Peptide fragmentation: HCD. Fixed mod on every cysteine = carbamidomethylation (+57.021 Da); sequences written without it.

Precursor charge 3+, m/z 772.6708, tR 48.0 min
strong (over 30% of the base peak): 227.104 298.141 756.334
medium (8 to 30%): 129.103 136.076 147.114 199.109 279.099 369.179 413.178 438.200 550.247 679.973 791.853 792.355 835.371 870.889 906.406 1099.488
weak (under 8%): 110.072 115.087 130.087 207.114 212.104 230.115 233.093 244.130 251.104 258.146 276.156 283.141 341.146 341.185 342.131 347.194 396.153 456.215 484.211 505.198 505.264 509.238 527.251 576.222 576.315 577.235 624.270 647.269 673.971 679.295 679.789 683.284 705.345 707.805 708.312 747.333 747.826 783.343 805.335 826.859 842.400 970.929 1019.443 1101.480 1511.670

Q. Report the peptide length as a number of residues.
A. Residues: 23.

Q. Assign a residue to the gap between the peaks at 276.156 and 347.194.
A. The gap equals 71.038 and corresponds to alanine (A), which has a residue mass of 71.037.

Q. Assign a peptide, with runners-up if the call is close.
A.
#1 YDPEAASAPGSGNPCHEASAAQ(+0.98)K	confident, 99%

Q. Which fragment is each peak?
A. 756.334: y15^2; 227.104: internal PE; 298.141: internal PEA; 679.973: y21^3; 199.109: internal PE-CO; 906.406: y19^2; 1099.488: y10; 835.371: y17^2; 792.355: y16^2 M+1; 791.853: y16^2; 136.076: imm. Y; 369.179: internal PEAA; 870.889: y18^2; 413.178: internal PGSGN; 550.247: y10^2; 147.114: y1; 129.103: y1-H2O; 279.099: b2; 747.826: y15-NH3^2; 251.104: a2; 647.269: b6; 705.345: y7; 1511.670: y15; 276.156: y2; 842.400: y8; 258.146: y2-H2O; 527.251: internal PEAASA; 130.087: y1-NH3; 708.312: y14^2 M+1; 970.929: y20^2; 342.131: internal DPE; 212.104: internal NP; 347.194: y3; 230.115: internal AAS; 505.264: y5; 747.333: y15-H2O^2; 505.198: b4; 707.805: y14^2; 826.859: y17-NH3^2; 244.130: y5-H2O^2; 783.343: y16-NH3^2; 679.295: y13^2; 805.335: b8; 110.072: imm. H